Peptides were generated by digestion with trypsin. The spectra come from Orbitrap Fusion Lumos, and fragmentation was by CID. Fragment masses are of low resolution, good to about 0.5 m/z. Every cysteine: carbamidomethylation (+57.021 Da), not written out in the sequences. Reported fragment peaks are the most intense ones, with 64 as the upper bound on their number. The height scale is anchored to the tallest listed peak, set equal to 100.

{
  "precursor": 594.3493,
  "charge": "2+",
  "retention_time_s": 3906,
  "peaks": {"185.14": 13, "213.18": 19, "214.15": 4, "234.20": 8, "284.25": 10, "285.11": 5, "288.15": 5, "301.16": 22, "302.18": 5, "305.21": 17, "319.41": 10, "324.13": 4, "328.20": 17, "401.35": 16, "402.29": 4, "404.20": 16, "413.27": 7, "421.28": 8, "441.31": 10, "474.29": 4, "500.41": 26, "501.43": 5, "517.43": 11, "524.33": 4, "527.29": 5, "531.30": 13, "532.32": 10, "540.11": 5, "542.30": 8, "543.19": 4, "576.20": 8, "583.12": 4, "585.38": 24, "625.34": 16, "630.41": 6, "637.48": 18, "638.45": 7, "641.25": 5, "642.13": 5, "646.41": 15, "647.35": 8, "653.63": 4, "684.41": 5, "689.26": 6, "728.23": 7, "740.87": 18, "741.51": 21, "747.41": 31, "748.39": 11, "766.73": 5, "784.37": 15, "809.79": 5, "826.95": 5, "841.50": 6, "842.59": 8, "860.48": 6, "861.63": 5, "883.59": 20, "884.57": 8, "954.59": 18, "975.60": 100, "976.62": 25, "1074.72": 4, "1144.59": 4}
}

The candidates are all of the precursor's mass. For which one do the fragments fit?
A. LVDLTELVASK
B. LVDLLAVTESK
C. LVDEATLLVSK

Final answer: A, LVDLTELVASK. The matched b and y ions number 17 for A, 10 for B and 7 for C.

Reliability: high, 99%
Peak annotations:
185.14 a2+
213.18 b2+
234.20 y2+
288.15 y3-NH3+
305.21 y3+
328.20 b3+
404.20 y4+
413.27 a4+
441.31 b4+
500.41 y5-NH3+
501.43 y5-NH3+ M+1
517.43 y5+
524.33 b5-H2O+
542.30 b5+
585.38 p-H2O++
646.41 y6+
647.35 y6+ M+1
747.41 y7+
748.39 y7+ M+1
784.37 b7+
842.59 y8-H2O+
860.48 y8+
883.59 b8+
884.57 b8+ M+1
954.59 b9+
975.60 y9+
976.62 y9+ M+1
1074.72 y10+